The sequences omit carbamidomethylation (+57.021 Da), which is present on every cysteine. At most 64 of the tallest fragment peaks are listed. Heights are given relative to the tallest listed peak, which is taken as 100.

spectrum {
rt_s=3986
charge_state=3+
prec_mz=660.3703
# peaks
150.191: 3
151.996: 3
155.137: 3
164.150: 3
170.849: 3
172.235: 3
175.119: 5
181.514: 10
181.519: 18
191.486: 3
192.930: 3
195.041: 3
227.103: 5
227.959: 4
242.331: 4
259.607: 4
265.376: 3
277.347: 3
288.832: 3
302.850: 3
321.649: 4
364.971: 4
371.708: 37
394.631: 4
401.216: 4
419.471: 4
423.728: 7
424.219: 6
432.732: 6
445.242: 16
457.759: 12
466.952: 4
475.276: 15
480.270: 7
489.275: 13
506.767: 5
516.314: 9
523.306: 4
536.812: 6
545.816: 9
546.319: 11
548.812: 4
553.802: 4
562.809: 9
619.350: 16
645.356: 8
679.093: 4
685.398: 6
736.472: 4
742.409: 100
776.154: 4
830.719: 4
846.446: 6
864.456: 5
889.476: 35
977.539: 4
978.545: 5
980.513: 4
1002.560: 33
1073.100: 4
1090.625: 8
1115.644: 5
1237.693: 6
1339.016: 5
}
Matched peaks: 175.119 is y1; 227.103 is internal-PE; 371.708 is y6++; 423.728 is b7-H2O++; 424.219 is b7-NH3++; 432.732 is b7++; 445.242 is y7++; 480.270 is b8-H2O++; 489.275 is b8++; 516.314 is y4; 536.812 is b9-H2O++; 545.816 is b9++; 546.319 is b9++ 13C; 619.350 is b10++; 645.356 is y5; 742.409 is y6; 846.446 is b7-H2O; 864.456 is b7; 889.476 is y7; 977.539 is b8; 978.545 is b8 13C; 1002.560 is y8; 1090.625 is b9; 1115.644 is y9; 1237.693 is b10
Putative IDs:
- EHKELNLLLFPEVLER (prob. 90%)
Modified residues: none
Monoisotopic mass: 1978.0888 Da
Explained intensity: 65%
Bonds covered: 7 of 15
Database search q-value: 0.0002
Measured neutral mass: 1978.089 Da
Order taken from the database: E1-L7, V13-E15

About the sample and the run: Biological source: Chlamydomonas reinhardtii. Recorded for this sample: strain: CC-4422 (dhc1b-3, mt+); genotype: dhc1b-3 temperature-sensitive dynein-2 heavy chain mutant; material: cilia; treatment: 34 °C for 10 hours, in situ DSSO cross-linking; medium: Tris-acetate-phosphate (TAP); extract: DSSO cross-linked peptides, size exclusion chromatography fraction; fraction: SEC C4. The sample was digested using trypsin. Measured on Orbitrap Eclipse.